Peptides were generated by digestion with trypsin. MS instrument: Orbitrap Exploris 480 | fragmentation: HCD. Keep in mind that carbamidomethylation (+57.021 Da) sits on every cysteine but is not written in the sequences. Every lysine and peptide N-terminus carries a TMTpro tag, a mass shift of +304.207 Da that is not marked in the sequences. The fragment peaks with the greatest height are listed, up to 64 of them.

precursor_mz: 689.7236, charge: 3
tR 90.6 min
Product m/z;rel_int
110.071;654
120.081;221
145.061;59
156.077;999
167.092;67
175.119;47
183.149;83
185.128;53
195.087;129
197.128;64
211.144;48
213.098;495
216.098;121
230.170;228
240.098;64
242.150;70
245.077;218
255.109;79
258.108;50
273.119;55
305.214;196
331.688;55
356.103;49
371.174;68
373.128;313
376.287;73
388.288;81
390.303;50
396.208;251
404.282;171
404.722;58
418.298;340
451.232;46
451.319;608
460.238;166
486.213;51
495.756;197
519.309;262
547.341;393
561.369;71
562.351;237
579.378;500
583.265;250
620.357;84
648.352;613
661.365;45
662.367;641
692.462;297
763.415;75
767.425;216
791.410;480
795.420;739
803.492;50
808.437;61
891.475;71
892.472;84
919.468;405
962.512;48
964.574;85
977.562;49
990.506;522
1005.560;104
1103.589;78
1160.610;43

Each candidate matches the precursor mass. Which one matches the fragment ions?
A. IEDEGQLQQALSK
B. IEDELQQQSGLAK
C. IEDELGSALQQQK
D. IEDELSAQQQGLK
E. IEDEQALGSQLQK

The peptide is IEDEQALGSQLQK (E). Matched b and y ions: 5 for A, 7 for B, 6 for C, 5 for D and 12 for E.

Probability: 99%
Fragment annotation: 662.367 [b3] | 451.319 [y1] | 990.506 [b6] | 579.378 [y2] | 791.410 [b4] | 919.468 [b5] | 547.341 [b2] | 418.298 [b1] | 692.462 [y3] | 562.351 [y2-NH3] | 305.214 [tag ion] | 964.574 [y6] | 255.109 [internal GSQ-H2O] | 1103.589 [b7] | 763.415 [a4] | 891.475 [a5] | 561.369 [y2-H2O] | 242.150 [internal ALG] | 273.119 [internal GSQ] | 390.303 [a1] | 803.492 [y4-NH3] | 962.512 [a6] | 1160.610 [b8]